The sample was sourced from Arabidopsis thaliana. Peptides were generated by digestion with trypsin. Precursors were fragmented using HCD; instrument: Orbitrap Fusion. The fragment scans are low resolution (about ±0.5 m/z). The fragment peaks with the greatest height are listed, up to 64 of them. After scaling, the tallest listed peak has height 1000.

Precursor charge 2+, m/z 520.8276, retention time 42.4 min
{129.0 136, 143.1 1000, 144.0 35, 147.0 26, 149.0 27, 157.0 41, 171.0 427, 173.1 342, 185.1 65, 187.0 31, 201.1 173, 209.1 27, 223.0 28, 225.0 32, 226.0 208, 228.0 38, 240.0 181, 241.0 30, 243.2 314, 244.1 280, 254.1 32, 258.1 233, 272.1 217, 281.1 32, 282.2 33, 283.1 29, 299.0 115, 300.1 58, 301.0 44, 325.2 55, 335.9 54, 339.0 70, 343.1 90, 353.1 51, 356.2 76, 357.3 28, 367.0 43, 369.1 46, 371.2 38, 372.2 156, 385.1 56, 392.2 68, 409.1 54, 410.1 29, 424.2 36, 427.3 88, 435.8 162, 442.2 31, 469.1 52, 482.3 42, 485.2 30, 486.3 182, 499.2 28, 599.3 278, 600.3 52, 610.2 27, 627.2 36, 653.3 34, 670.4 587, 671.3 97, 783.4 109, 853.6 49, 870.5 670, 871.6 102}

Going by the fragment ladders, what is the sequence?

The precursor ion at m/z 520.8276 carries charge 2+, so its neutral mass is 1039.641 Da.

The y ladder begins at 19.018 (water plus a proton) and is read from the C-terminus:
y1 147.0: +128.0 = K/Q
y2 244.1: +97.1 = P
y3 372.2: +128.1 = K/Q
y4 486.3: +114.1 = N
y5 599.3: +113.0 = L/I
y6 670.4: +71.1 = A
y7 783.4: +113.0 = L/I
y8 870.5: +87.1 = S
Spacing between the final y ion and MH+: 170.1 = a mass that would fit A + V, or G + L/I

b ladder as read from the N-terminus, with a proton (1.007) as the base:
b2 171.0: +170.0 = a mass that would fit A + V, or G + L/I
b3 258.1: +87.1 = S
b4 371.2: +113.1 = L/I
b5 442.2: +71.0 = A

What the steps support is [170.0]SLALN(K/Q)P(K/Q); they leave the rest open. Any L could be I.

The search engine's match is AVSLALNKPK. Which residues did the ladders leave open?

Gap 170.0 -> AV (170.106)
Its calculated mass is 1039.639 Da, and the precursor gives 1039.641.

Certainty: 99%
Fragment annotation: y1-H2O (129.0); a2 (143.1); y1 (147.0); b2 (171.0); y2-H2O (226.0); b3-H2O (240.0); y2 (244.1); b3 (258.1); a4 (343.1); b4-H2O (353.1); b4 (371.2); y3 (372.2); y7²⁺ (392.2); b5-H2O (424.2); y8²⁺ (435.8); b5 (442.2); y9²⁺ (485.2); y4 (486.3); y5 (599.3); y5 isotope (600.3); y6-NH3 (653.3); y6 (670.4); y6 isotope (671.3); y7 (783.4); y8 (870.5); y8 isotope (871.6)